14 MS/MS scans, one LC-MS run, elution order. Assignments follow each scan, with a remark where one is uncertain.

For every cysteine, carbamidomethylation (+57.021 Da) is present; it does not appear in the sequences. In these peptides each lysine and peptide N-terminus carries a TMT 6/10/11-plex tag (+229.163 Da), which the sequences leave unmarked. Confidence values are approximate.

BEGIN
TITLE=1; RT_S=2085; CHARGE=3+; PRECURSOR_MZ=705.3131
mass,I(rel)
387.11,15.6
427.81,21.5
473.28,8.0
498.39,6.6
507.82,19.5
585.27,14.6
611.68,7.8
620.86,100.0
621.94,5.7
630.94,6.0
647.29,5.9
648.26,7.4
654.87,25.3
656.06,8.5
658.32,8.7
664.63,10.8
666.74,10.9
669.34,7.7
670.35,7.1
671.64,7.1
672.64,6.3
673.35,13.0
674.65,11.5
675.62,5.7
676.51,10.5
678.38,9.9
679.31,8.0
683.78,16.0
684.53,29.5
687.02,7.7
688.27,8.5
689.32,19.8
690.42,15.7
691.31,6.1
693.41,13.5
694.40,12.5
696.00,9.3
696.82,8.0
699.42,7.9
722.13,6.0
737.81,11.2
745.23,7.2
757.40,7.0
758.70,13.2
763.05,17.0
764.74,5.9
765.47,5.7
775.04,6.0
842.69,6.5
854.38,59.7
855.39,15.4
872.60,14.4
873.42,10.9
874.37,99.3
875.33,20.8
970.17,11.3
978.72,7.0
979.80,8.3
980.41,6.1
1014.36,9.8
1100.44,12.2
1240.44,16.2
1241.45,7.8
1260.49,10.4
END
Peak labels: 585.27 = y4, 757.40 = y6, 854.38 = y7, 427.81 = y7^2, 1014.36 = y8, 507.82 = y8^2, 1240.44 = y10, 620.86 = y10^2, 498.39 = b3, 658.32 = b4, 745.23 = b5, 874.37 = b6, 1100.44 = b8, 1260.49 = b9, 630.94 = b9^2, 765.47 = b12^2, 855.39 = y7 M+1, 875.33 = b6 M+1, 1241.45 = y10 M+1
Best match: GPNCSEPECPGN(deam)CHLR
Est. probability: 90%
Precursor mass error: +9.3 ppm
Species: Homo sapiens
Residues the ladder does not order: G1-N3, P7-E8, G11-N12, C13-R16

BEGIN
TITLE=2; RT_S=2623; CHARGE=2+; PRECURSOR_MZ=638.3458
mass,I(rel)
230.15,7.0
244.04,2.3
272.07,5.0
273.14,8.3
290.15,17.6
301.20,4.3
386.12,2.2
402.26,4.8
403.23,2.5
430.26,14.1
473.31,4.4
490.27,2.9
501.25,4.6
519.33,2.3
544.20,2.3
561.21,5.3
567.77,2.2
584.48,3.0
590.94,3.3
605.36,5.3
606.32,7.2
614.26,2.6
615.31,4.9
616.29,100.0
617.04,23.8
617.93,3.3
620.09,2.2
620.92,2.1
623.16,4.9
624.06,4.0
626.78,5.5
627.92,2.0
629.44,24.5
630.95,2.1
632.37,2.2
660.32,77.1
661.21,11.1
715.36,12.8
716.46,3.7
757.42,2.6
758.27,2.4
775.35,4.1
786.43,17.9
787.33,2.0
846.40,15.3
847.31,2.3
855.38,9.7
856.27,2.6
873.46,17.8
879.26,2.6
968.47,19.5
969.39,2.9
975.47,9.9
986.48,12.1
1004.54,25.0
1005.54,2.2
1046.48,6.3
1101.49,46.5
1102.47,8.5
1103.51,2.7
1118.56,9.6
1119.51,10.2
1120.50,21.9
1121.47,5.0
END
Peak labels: 290.15 = y2, 403.23 = y3, 490.27 = y4, 561.21 = y5, 660.32 = y6, 775.35 = y7, 846.40 = y8, 975.47 = y9, 301.20 = b1, 430.26 = b2, 501.25 = b3, 616.29 = b4, 715.36 = b5, 786.43 = b6, 873.46 = b7, 986.48 = b8, 1101.49 = b9, 272.07 = y2-18, 386.12 = y3-17, 544.20 = y5-17, 757.42 = y7-18, 855.38 = b7-18, 968.47 = b8-18, 402.26 = a2, 273.14 = y2-17 or a1, 629.44 = precursor-18^2, 661.21 = y6 M+1, 716.46 = b5 M+1, 787.33 = b6 M+1, 847.31 = y8 M+1, 856.27 = b7-18 M+1, 969.39 = b8-18 M+1, 1102.47 = b9 M+1
Best match: AEADVASLN(deam)R
Est. probability: 99%
Precursor mass error: +7.9 ppm
Residues the ladder does not order: none

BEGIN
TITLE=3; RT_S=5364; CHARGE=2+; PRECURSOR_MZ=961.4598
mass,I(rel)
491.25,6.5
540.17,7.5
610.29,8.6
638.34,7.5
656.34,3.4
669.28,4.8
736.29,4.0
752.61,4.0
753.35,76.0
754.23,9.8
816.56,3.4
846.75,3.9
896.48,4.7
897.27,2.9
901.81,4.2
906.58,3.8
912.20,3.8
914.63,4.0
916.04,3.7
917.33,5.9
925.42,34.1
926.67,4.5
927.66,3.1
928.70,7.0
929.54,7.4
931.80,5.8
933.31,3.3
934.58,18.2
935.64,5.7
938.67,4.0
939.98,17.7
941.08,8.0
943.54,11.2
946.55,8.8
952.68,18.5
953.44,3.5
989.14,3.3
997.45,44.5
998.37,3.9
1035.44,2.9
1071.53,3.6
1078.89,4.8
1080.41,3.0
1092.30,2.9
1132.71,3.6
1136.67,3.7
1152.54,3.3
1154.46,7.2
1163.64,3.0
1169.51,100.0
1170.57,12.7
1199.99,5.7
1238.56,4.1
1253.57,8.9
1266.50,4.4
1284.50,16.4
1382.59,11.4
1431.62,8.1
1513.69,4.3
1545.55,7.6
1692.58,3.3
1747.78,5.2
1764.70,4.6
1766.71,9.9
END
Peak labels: 540.17 = y4, 669.28 = y5, 896.48 = y7, 997.45 = y8, 1169.51 = y10, 1284.50 = y11, 1431.62 = y12, 1545.55 = y13, 491.25 = b2, 638.34 = b3, 753.35 = b4, 925.42 = b6, 1154.46 = b8, 1253.57 = b9, 1382.59 = b10, 1513.69 = b11, 1747.78 = b13, 1152.54 = y10-17, 1266.50 = y11-18, 736.29 = b4-17, 610.29 = a3, 952.68 = precursor-18^2, 754.23 = b4 M+1, 998.37 = y8 M+1, 1170.57 = y10 M+1
Best match: FNFN(deam)GDTQVEMSFR
Est. probability: 99%
Precursor mass error: +8.9 ppm
Species: Homo sapiens
Residues the ladder does not order: G5-D6, S12-F13

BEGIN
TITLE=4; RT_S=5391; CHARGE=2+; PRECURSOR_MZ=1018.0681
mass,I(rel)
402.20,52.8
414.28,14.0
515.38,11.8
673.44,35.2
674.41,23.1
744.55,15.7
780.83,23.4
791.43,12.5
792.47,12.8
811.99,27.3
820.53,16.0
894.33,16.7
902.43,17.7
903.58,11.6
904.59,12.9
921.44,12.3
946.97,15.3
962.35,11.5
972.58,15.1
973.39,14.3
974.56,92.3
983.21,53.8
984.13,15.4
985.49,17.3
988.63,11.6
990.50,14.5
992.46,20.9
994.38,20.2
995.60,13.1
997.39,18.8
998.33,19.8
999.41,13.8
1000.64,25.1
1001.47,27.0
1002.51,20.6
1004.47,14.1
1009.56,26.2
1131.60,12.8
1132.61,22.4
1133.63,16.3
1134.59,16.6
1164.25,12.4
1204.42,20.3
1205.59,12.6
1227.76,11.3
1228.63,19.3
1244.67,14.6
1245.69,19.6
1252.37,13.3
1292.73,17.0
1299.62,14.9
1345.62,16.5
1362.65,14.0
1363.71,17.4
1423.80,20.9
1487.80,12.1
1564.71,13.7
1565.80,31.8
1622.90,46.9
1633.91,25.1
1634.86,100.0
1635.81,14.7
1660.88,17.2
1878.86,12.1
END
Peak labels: 673.44 = y4, 744.55 = y5, 902.43 = y7, 1131.60 = y10, 1244.67 = y11, 1633.91 = y14, 402.20 = b2, 791.43 = b5, 904.59 = b6, 1362.65 = b12, 974.56 = b7-17, 1345.62 = b12-17, 903.58 = y7 M+1
Best match: GN(deam)FLELSAAASAPAEK
Est. probability: 85%
Precursor mass error: +8.7 ppm
Species: Homo sapiens
Residues the ladder does not order: G1-N2, F3-E5, S7-A9, A10-S11, P13-K16

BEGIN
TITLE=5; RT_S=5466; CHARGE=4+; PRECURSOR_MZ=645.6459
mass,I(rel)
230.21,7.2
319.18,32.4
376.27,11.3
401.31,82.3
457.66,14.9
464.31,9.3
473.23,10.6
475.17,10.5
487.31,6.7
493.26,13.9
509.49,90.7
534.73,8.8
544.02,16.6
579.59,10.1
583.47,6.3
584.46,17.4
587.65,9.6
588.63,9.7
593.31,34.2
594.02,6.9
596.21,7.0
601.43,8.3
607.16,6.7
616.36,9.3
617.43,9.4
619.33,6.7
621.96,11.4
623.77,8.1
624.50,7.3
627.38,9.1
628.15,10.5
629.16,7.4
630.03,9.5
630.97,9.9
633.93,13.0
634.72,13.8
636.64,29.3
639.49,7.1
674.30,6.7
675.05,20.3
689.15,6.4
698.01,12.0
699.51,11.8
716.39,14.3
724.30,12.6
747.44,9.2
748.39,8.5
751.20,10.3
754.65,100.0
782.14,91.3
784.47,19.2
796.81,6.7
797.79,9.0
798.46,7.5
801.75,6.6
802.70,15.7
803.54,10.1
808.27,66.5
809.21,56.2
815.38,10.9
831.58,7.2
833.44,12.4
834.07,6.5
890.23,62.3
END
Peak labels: none made
Best match: not identified

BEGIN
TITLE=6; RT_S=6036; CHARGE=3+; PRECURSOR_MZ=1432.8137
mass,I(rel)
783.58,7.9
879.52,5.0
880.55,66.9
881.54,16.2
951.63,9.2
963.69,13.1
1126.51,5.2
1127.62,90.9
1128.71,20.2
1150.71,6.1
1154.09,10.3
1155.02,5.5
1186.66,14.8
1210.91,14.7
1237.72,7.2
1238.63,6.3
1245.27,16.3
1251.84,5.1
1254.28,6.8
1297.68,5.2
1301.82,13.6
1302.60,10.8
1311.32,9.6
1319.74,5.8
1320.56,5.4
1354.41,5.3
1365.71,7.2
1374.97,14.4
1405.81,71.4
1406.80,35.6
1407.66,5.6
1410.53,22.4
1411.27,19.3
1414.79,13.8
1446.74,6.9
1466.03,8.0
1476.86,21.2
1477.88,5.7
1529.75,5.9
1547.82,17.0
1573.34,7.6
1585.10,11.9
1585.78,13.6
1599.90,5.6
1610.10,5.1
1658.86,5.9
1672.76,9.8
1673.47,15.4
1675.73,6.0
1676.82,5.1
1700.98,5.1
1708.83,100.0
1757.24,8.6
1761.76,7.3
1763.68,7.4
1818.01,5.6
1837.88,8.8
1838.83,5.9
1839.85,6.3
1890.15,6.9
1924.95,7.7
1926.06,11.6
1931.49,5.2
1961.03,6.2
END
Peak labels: 783.58 = y6, 880.55 = y7, 951.63 = y8, 1150.71 = y10, 1237.72 = y11, 1405.81 = y13, 1476.86 = y14, 1547.82 = y15, 1186.66 = y23^2, 1585.10 = y32^2, 1127.62 = b8, 1154.09 = b21^2, 1210.91 = b22^2, 1254.28 = b23^2, 1374.97 = b25^2, 1410.53 = b26^2, 1573.34 = b30^2, 1672.76 = b32^2, 1708.83 = b33^2, 1757.24 = b34^2, 1961.03 = b39^2, 1658.86 = y16-17, 1245.27 = b23-18^2, 1599.90 = b31-18^2, 1301.82 = b24-18^2 or y39^3, 881.54 = y7 M+1, 1128.71 = b8 M+1, 1238.63 = y11 M+1, 1406.80 = y13 M+1, 1477.88 = y14 M+1
Best match: YRLPPGVDPAAVTSALSPEGVLSIQAAPASAQAPPPAAAK with an M+1 precursor
Est. probability: 80%
Other possibilities: YRLPPGVDPAAVTSALSPEGVLSIQ(deam)AAPASAQAPPPAAAK (10%)
Species: Homo sapiens

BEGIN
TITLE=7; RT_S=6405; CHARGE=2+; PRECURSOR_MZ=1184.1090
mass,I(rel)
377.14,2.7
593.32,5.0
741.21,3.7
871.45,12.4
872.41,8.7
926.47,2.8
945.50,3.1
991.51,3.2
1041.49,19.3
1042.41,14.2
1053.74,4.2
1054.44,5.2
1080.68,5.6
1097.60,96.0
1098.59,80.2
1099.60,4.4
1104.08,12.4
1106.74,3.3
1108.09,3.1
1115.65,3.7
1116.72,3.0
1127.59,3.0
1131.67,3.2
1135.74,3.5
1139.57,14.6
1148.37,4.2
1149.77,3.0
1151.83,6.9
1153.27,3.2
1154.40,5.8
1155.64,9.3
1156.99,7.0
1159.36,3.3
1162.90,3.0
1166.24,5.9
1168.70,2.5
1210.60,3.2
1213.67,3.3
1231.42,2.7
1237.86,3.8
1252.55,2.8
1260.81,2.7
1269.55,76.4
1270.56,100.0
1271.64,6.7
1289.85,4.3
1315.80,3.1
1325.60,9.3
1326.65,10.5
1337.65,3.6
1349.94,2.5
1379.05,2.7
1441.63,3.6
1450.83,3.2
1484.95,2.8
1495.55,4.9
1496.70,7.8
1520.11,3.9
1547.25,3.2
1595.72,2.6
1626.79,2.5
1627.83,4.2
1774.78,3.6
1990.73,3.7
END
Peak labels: 871.45 = y9, 1097.60 = y11, 1325.60 = y13, 1626.79 = y15, 377.14 = b1, 593.32 = b3, 926.47 = b5, 1041.49 = b6, 1154.40 = b7, 1269.55 = b8, 1495.55 = b10, 1139.57 = b18^2, 1252.55 = b8-17, 872.41 = y9 M+1, 1042.41 = b6 M+1, 1098.59 = y11 M+1
Best match: FSEFWDLDPEVRPTSAVAA with an M+1 precursor
Est. probability: 99%
Species: Homo sapiens
Residues the ladder does not order: S2-E3, P9-E10, V11-A18

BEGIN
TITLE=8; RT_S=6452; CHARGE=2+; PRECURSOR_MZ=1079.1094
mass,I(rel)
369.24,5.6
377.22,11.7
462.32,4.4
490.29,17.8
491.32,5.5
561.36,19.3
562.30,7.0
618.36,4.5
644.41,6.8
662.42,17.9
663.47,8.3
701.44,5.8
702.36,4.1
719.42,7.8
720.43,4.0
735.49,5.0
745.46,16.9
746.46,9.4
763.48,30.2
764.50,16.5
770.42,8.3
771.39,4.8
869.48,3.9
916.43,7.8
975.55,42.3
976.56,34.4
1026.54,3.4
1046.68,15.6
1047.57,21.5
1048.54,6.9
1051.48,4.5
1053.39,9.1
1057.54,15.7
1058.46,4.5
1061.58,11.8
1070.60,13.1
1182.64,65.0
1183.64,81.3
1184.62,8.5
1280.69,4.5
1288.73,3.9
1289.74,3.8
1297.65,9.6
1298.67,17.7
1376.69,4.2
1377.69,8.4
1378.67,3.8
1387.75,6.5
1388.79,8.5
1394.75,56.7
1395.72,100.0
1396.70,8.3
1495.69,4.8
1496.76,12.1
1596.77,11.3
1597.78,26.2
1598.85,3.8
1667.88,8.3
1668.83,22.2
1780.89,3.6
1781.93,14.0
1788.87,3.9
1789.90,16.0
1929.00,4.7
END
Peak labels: 369.24 = y3, 770.42 = y6, 869.48 = y7, 1182.64 = y10, 1297.65 = y11, 1394.75 = y12, 1495.69 = y13, 1596.77 = y14, 1667.88 = y15, 1780.89 = y16, 377.22 = b1, 490.29 = b2, 561.36 = b3, 662.42 = b4, 763.48 = b5, 975.55 = b7, 1288.73 = b10, 1387.75 = b11, 1788.87 = b14, 1280.69 = y11-17, 1376.69 = y12-18, 1377.69 = y12-17, 644.41 = b4-18, 745.46 = b5-18, 462.32 = a2, 735.49 = a5, 491.32 = b2 M+1, 562.30 = b3 M+1, 663.47 = b4 M+1, 746.46 = b5-18 M+1, 764.50 = b5 M+1, 771.39 = y6 M+1, 1289.74 = b10 M+1, 1378.67 = y12-17 M+1
Best match: FLATTPN(deam)SLLVSWQPPR
Est. probability: 98%
Precursor mass error: +9.7 ppm
Species: Homo sapiens
Residues the ladder does not order: S8-L10, S12-Q14, P15-R17

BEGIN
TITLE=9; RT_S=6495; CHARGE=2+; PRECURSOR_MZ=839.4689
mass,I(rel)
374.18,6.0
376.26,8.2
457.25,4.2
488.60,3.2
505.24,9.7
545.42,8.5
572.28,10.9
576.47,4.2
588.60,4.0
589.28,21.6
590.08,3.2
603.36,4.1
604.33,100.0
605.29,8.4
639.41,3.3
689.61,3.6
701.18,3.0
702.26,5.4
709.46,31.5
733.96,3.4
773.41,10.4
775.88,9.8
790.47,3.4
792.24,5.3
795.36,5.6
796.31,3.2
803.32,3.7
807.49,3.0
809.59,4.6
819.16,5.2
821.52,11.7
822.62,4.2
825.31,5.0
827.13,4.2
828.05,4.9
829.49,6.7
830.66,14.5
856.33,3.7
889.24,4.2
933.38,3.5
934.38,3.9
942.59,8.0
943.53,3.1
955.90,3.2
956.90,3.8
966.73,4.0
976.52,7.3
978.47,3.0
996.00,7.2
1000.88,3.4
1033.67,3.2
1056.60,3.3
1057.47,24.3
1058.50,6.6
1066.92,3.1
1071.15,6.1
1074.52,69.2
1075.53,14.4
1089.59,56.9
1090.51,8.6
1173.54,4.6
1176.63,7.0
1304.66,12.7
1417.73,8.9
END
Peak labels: 374.18 = y3, 589.28 = y5, 702.26 = y6, 1074.52 = y9, 1173.54 = y10, 505.24 = b2, 604.33 = b3, 829.49 = b5, 976.52 = b6, 1089.59 = b7, 1176.63 = b8, 1304.66 = b9, 1417.73 = b10, 572.28 = y5-17, 1056.60 = y9-18, 1057.47 = y9-17, 576.47 = a3, 830.66 = precursor-18^2, 605.29 = b3 M+1, 1058.50 = y9-17 M+1, 1075.53 = y9 M+1, 1090.51 = b7 M+1
Best match: QFVPQFISQLQN
Est. probability: 99%
Precursor mass error: +8.5 ppm
Species: Homo sapiens
Residues the ladder does not order: Q1-F2, P4-Q5, Q11-N12

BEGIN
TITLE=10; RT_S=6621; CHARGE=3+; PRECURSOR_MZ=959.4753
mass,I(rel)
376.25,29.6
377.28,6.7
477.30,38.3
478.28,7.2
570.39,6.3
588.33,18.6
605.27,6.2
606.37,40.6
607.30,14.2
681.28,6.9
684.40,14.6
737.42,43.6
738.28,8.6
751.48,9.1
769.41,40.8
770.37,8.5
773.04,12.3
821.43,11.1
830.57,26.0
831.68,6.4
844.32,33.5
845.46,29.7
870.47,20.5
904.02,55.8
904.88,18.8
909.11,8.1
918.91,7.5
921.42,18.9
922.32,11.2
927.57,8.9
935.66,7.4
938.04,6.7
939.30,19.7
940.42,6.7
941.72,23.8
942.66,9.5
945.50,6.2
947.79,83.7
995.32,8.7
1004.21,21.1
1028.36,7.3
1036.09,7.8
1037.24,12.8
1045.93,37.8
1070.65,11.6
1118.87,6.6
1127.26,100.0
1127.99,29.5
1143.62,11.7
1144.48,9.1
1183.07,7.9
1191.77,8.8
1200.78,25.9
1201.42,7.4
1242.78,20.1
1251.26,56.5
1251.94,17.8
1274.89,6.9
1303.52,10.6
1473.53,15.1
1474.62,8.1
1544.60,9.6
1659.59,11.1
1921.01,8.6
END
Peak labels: 376.25 = y1, 477.30 = y2, 606.37 = y3, 769.41 = y4, 870.47 = y5, 1070.65 = y7, 684.40 = b4, 844.32 = b5, 1143.62 = b8, 1303.52 = b9, 681.28 = b10^2, 1473.53 = b11, 737.42 = b11^2, 1544.60 = b12, 773.04 = b12^2, 1659.59 = b13, 830.57 = b13^2, 904.02 = b14^2, 1004.21 = b16^2, 1200.78 = b19^2, 1251.26 = b20^2, 588.33 = y3-18, 751.48 = y4-18, 909.11 = y14-18^2, 821.43 = b13-18^2, 1045.93 = b17-18^2, 1127.26 = b18-18^2, 1191.77 = b19-18^2, 478.28 = y2 M+1, 607.30 = y3 M+1, 770.37 = y4 M+1, 1144.48 = b8 M+1, 1474.62 = b11 M+1
Best match: FGSYCPTTCGIADFLSTYQ(deam)TK
Est. probability: 98%
Precursor mass error: +7.9 ppm
Species: Homo sapiens
Residues the ladder does not order: F1-Y4, P6-T8, L15-S16

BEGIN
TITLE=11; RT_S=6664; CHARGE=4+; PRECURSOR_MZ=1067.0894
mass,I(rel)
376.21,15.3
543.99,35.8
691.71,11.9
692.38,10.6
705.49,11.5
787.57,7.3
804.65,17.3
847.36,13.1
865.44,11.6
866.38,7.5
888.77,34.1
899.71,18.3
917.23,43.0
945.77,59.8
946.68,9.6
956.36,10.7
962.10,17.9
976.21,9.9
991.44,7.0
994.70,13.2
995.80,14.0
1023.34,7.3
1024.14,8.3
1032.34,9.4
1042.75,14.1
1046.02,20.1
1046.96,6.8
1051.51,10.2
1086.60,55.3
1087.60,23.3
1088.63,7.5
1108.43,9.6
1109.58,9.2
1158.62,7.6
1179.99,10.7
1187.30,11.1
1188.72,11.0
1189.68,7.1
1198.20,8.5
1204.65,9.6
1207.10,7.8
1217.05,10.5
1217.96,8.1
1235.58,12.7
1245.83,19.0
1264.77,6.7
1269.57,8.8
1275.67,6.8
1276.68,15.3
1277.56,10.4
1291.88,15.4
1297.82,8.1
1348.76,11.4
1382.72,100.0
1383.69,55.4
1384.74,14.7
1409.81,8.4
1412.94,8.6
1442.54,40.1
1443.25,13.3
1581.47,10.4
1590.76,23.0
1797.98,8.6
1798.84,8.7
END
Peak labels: 376.21 = y1, 1086.60 = y9, 543.99 = y9^2, 1409.81 = y12, 705.49 = y12^2, 804.65 = y14^2, 888.77 = y16^2, 917.23 = y17^2, 945.77 = y18^2, 1046.02 = y20^2, 1187.30 = y23^2, 1442.54 = y29^2, 865.44 = b6, 1269.57 = b10, 1382.72 = b11, 1188.72 = b22^2, 1217.05 = b23^2, 1245.83 = b24^2, 787.57 = y6-18, 847.36 = b6-18, 1581.47 = b31-18^2, 1590.76 = b31^2 or y14-17, 1042.75 = precursor-98^4, 866.38 = b6 M+1, 1087.60 = y9 M+1, 1383.69 = b11 M+1
Best match: AS(ph)PATQPPPLLPPSATGPDATVGGPAPTPLLPPSATASVK
Est. probability: 80%
Other possibilities: ASPAT(ph)QPPPLLPPSATGPDATVGGPAPTPLLPPSATASVK (5%)
Species: Homo sapiens

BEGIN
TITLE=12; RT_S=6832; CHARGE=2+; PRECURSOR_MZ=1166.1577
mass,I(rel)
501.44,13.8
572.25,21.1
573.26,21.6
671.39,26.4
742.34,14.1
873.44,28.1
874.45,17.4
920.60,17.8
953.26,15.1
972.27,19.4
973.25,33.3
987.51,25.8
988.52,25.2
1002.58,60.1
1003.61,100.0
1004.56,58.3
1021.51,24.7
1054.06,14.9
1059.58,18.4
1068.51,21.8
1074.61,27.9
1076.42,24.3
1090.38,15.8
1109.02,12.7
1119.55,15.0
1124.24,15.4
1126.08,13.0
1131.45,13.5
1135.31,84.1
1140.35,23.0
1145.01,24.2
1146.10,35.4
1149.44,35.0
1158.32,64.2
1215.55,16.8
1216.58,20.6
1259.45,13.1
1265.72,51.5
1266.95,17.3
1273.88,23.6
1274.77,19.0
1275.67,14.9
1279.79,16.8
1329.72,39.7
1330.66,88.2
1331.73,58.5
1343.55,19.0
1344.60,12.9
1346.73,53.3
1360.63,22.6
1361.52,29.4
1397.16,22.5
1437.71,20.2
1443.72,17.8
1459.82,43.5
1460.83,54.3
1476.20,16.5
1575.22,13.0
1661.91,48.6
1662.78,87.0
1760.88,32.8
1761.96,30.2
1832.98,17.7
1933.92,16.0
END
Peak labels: 1002.58 = y9, 1216.58 = y11, 501.44 = b3, 572.25 = b4, 671.39 = b5, 873.44 = b7, 987.51 = b8, 1329.72 = b12, 1443.72 = b13, 1760.88 = b16, 874.45 = b7 M+1, 1761.96 = b16 M+1
Best match: GLTAVSN(deam)NAGVDNFGLGLLLR
Est. probability: 45%
Other possibilities: GLTAVSNN(deam)AGVDNFGLGLLLR (40%)
Species: Homo sapiens

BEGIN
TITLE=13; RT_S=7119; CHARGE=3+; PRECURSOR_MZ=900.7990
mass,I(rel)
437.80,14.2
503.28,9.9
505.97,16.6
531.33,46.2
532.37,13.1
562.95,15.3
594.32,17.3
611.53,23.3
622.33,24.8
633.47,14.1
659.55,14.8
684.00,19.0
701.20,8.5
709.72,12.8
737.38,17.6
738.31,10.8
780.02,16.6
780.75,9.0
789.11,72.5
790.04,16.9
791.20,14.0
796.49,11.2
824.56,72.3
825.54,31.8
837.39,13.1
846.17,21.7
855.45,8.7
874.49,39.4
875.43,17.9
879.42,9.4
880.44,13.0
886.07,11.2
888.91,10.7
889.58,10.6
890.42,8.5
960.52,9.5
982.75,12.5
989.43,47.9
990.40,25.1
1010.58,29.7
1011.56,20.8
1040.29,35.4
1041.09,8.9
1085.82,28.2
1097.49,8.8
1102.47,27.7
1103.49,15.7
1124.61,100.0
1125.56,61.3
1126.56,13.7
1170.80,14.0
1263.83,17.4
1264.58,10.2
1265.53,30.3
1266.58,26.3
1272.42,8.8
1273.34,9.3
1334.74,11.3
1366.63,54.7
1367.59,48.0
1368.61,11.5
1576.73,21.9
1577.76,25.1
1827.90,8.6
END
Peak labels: 622.33 = y4, 737.38 = y5, 874.49 = y6, 437.80 = y6^2, 989.43 = y7, 1102.47 = y8, 1265.53 = y9, 633.47 = y9^2, 1366.63 = y10, 684.00 = y10^2, 1576.73 = y12, 789.11 = y12^2, 846.17 = y13^2, 1085.82 = y17^2, 531.33 = b3, 824.56 = b6, 1010.58 = b7, 505.97 = b7^2, 1124.61 = b8, 562.95 = b8^2, 611.53 = b9^2, 1334.74 = b10, 982.75 = b15^2, 1040.29 = b16^2, 1097.49 = b17^2, 1170.80 = b18^2, 1263.83 = b19^2, 780.02 = y12-18^2, 503.28 = a3, 796.49 = a6, 532.37 = b3 M+1, 738.31 = y5 M+1, 825.54 = b6 M+1, 875.43 = y6 M+1, 990.40 = y7 M+1, 1011.56 = b7 M+1, 1103.49 = y8 M+1, 1125.56 = b8 M+1, 1266.58 = y9 M+1, 1367.59 = y10 M+1, 1577.76 = y12 M+1
Best match: GPFPPVWNPITYLDHN(deam)NFWR
Est. probability: 98%
Precursor mass error: +9.8 ppm
Species: Homo sapiens
Residues the ladder does not order: G1-F3, P4-V6

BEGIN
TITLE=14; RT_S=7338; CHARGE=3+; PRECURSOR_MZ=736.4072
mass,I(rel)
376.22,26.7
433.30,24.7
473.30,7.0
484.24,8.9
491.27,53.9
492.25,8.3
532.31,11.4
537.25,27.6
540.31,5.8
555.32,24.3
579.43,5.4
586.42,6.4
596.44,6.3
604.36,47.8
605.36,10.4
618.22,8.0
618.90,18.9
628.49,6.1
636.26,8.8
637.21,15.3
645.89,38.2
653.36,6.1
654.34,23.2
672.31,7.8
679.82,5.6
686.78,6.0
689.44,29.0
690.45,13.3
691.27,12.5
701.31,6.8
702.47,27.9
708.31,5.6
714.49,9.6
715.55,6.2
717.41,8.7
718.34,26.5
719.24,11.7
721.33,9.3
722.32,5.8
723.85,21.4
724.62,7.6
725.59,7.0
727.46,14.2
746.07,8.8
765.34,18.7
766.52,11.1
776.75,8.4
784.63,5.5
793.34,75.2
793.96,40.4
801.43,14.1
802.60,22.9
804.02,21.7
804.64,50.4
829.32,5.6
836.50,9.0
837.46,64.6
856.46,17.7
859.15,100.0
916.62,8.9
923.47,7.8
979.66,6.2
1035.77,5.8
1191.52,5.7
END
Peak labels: 376.22 = y1, 491.27 = y2, 604.36 = y3, 717.41 = y4, 804.02 = y12^2, 801.43 = b5, 1191.52 = b8, 596.44 = b8^2, 645.89 = b9^2, 746.07 = b11^2, 802.60 = b12^2, 859.15 = b13^2, 473.30 = y2-18, 586.42 = y3-18, 793.34 = b12-18^2, 702.47 = b10^2 or b4, 492.25 = y2 M+1, 605.36 = y3 M+1
Best match: ELETVCN(deam)DVLSLLDK
Est. probability: 95%
Precursor mass error: +8.6 ppm
Species: Homo sapiens
Residues the ladder does not order: E1-E3, T4-V5, C6-D8, L10-S11

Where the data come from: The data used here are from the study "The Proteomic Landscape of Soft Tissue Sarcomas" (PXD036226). The sample under study is from Homo sapiens. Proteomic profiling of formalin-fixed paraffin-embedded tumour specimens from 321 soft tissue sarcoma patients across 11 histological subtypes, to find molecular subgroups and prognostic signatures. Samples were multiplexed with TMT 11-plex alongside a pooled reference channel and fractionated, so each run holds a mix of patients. Conditions of this sample: material: formalin-fixed paraffin-embedded tumour tissue; clinical group: soft tissue sarcoma; mixed: 10 sarcoma patient samples plus pooled reference; fraction: high-pH fraction 04. Proteolytic enzyme: trypsin. Recorded with CID fragmentation (instrument: Orbitrap Fusion Lumos). Expect fragment mass errors of up to 0.5 m/z.